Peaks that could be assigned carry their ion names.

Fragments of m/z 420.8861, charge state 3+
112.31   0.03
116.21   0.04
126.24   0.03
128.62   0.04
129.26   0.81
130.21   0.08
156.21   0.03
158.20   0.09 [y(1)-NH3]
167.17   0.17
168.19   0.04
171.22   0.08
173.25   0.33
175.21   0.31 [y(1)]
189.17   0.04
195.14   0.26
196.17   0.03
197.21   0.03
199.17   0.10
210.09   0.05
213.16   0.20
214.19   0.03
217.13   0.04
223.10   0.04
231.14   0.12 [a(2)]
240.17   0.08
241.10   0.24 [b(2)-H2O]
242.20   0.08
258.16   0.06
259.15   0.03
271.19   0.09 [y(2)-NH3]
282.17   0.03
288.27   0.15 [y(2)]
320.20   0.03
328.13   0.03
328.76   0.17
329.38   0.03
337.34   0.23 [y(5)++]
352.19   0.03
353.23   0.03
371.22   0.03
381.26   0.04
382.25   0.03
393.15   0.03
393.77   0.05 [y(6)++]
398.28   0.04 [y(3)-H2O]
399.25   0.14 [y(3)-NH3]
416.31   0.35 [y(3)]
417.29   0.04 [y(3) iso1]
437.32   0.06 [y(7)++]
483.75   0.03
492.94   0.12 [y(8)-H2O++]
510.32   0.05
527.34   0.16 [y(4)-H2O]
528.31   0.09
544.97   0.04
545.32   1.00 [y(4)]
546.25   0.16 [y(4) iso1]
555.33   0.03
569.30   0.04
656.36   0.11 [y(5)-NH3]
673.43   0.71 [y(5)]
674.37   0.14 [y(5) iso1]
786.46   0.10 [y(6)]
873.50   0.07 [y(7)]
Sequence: EEESLKEQLR
How sure: confident, 99%
Could also be: none found
Mods: none
Precursor mass error: +0.6 ppm
Bonds covered: 7 of 9
Residues the ladder does not order: none

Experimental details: Digestion was done with trypsin. MS2 fragmentation method: HCD. The fragment scans are low resolution (about ±0.5 m/z).